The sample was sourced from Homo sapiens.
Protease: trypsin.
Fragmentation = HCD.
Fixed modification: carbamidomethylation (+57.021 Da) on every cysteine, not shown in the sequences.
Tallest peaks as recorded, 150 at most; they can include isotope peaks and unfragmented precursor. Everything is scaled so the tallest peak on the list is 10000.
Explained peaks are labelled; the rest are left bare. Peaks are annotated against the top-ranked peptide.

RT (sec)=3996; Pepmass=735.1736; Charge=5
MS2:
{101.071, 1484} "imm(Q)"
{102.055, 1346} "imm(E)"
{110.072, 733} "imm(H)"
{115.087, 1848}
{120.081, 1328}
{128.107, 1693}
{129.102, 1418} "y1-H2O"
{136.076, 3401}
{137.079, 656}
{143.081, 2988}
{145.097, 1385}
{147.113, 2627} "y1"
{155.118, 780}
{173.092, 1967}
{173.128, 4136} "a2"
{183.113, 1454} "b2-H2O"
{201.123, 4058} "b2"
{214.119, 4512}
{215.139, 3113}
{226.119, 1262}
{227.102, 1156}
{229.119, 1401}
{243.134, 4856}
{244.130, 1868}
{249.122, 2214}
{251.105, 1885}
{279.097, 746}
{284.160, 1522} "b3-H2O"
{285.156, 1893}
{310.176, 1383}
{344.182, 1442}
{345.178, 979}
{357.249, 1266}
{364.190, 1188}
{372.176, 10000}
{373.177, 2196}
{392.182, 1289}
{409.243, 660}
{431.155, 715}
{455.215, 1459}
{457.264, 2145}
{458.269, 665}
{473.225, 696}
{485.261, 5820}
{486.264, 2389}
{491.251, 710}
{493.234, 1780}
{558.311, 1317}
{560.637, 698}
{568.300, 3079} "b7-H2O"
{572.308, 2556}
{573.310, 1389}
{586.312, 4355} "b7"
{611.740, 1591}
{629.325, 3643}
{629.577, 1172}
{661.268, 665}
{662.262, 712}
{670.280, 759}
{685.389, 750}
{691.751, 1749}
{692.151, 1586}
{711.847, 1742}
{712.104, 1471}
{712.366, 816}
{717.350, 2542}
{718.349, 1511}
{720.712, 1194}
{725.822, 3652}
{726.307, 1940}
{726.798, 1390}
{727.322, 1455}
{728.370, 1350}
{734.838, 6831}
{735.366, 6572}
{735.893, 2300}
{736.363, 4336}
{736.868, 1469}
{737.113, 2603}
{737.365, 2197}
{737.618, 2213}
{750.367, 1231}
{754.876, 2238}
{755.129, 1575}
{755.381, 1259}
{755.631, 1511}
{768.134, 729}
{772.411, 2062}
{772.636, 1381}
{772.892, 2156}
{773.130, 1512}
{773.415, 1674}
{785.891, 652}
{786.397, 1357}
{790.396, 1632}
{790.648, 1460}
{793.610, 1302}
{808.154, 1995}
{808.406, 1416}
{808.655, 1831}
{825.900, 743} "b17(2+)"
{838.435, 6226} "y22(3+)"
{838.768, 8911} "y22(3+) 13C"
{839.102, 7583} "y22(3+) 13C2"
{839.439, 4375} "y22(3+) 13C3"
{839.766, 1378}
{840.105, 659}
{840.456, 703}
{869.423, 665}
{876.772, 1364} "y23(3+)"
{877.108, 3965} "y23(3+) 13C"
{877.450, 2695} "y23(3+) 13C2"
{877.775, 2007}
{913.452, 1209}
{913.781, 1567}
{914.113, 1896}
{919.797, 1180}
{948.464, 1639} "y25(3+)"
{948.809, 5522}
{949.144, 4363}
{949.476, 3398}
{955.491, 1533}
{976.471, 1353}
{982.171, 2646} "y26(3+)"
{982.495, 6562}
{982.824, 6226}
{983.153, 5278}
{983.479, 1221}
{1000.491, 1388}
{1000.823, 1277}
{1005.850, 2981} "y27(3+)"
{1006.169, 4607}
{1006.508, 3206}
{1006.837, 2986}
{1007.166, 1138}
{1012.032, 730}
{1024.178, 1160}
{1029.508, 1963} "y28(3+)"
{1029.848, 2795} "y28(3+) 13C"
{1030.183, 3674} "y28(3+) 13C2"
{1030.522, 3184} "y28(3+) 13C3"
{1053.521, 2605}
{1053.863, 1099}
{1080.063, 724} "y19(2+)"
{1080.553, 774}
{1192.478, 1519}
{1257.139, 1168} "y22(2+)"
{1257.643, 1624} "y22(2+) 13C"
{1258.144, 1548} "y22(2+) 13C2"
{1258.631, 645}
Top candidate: VTTAAAAAATSQDPEQHLTELREPAPGTNQRQPSK (90%)
Mass error: +0.5 ppm | Bonds covered: 10 of 34 | Species: Homo sapiens | Order taken from the database: V1-T2, T3-A7, S11-Q12, P14-Q16, L18-S34